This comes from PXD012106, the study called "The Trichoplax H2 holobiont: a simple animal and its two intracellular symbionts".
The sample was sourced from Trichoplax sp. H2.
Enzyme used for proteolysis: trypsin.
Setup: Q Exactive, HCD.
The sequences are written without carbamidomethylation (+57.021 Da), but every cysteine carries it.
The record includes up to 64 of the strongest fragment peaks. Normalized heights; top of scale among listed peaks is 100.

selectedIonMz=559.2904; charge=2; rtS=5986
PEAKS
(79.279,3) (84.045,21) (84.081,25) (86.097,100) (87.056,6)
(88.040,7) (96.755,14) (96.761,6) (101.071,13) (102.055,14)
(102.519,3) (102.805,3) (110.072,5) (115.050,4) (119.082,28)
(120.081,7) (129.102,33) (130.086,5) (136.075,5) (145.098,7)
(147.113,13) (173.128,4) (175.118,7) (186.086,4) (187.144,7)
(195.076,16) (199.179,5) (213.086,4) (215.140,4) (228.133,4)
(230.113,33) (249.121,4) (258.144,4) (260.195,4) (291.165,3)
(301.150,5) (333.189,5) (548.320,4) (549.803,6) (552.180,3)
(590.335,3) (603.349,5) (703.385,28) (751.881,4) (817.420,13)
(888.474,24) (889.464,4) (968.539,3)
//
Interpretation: TQANPNLGFR (probable)
Elemental formula: C48H76N16O15 | Share of listed intensity explained: 51% | Bonds covered: 4 of 9 | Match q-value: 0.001 | Protein: Dual specificity protein phosphatase 15 (TRIADDRAFT_60150, B3S7F8) | Residues: 123-132 | Order not shown by the fragments: T1-Q2, P5-F9
Annotation:
86.097  imm(L/I)
230.113  b2
703.385  y6
888.474  y8
84.045  imm(Q-NH3)
101.071  imm(Q)
817.420  y7
175.118  y1
120.081  imm(F)
87.056  imm(N)
301.150  b3
228.133  int(NL)
186.086  int(AN)
213.086  b2-NH3